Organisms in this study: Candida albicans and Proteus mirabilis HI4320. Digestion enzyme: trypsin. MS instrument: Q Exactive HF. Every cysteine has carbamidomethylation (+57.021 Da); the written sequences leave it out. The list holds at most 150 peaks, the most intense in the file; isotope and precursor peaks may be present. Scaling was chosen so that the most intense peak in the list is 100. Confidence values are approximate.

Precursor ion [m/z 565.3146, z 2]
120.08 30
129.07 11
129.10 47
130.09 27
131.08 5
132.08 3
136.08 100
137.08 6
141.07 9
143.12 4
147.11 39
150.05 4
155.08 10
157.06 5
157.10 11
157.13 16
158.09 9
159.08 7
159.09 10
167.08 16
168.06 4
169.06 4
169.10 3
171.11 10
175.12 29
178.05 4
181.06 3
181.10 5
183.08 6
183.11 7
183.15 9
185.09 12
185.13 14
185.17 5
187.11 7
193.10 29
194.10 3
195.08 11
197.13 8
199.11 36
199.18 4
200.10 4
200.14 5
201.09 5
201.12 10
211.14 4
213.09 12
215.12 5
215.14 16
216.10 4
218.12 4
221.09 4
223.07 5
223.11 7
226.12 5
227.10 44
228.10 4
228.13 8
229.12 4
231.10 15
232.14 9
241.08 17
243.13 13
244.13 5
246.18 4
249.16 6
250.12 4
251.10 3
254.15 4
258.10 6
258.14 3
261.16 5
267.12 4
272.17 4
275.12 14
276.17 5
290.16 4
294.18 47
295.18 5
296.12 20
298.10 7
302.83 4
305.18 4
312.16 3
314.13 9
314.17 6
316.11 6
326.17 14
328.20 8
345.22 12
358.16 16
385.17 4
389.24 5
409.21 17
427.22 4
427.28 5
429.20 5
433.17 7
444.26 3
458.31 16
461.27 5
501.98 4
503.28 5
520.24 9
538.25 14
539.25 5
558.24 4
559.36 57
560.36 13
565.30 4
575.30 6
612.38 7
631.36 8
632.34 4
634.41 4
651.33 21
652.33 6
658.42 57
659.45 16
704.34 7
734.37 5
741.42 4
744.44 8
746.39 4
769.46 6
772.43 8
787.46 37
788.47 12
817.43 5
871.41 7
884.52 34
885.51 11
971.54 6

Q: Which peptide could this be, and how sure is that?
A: ASSPEVTILGR, very strong

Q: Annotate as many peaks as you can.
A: a2 131.08 | b2-H2O 141.07 | y1-NH3 158.09 | b2 159.08 | y1 175.12 | y2-NH3 215.12 | b3-H2O 228.10 | y2 232.14 | internal SPE-H2O 296.12 | internal SPE 314.13 | internal PEV 326.17 | y3-NH3 328.20 | y3 345.22 | internal PEVT 427.22 | y4 458.31 | y5 559.36 | y5 isotope 560.36 | y6 658.42 | y7-H2O 769.46 | y7 787.46 | y7 isotope 788.47 | y8 884.52 | y9 971.54
Apparently also in the isolation window: EEGYIEDFK, charge 2, m/z 565.26; its peaks: y1 147.11 | y2 294.18 | b3 316.11 | y3 409.21 | y4 538.25 | y5 651.33 | y7 871.41